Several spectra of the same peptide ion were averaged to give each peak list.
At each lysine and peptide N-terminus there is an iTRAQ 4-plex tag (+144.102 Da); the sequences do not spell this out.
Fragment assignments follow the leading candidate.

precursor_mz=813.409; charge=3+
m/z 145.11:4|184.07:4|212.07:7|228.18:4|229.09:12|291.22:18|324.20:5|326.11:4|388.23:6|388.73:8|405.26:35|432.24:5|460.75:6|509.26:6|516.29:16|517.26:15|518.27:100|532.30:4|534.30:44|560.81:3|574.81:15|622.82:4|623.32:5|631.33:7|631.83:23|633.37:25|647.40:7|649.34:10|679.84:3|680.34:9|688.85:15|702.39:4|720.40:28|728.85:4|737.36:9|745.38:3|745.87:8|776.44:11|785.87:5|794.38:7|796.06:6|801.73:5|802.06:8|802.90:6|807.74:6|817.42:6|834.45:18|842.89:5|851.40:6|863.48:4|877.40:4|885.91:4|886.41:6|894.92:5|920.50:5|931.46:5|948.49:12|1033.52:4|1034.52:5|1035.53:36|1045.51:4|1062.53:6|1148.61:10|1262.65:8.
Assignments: 291.22 -> y1; 405.26 -> y2; 534.30 -> y3; 633.37 -> y4; 720.40 -> y5; 834.45 -> y6; 948.49 -> y7; 1062.53 -> y8; 647.40 -> b3; 324.20 -> b3^2+; 776.44 -> b4; 388.73 -> b4^2+; 863.48 -> b5; 432.24 -> b5^2+; 920.50 -> b6; 460.75 -> b6^2+; 1035.53 -> b7; 518.27 -> b7^2+; 1148.61 -> b8; 574.81 -> b8^2+; 1262.65 -> b9; 631.83 -> b9^2+; 688.85 -> b10^2+; 745.87 -> b11^2+; 802.90 -> b12^2+; 388.23 -> y2-NH3; 516.29 -> y3-H2O; 702.39 -> y5-H2O; 817.42 -> y6-NH3; 931.46 -> y7-NH3; 1045.51 -> y8-NH3; 509.26 -> b7-H2O^2+; 622.82 -> b9-H2O^2+; 623.32 -> b9-NH3^2+; 679.84 -> b10-H2O^2+; 680.34 -> b10-NH3^2+; 737.36 -> b11-NH3^2+; 794.38 -> b12-NH3^2+; 851.40 -> b13-NH3^2+; 894.92 -> b14-NH3^2+; 807.74 -> precursor-NH3^3+; 229.09 -> internal-NN; 145.11 -> whole tag
Rank 1: KTEESGDLNNNNNSVENK
How sure: very strong
PTMs: only the fixed ones
Molecular formula: C90[13C]9H164N29[15N]3O39
Calculated mass: 2437.2046 Da
Order taken from the database: K1-E3

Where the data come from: The sample was sourced from Plasmodium falciparum. The fragmentation method was HCD.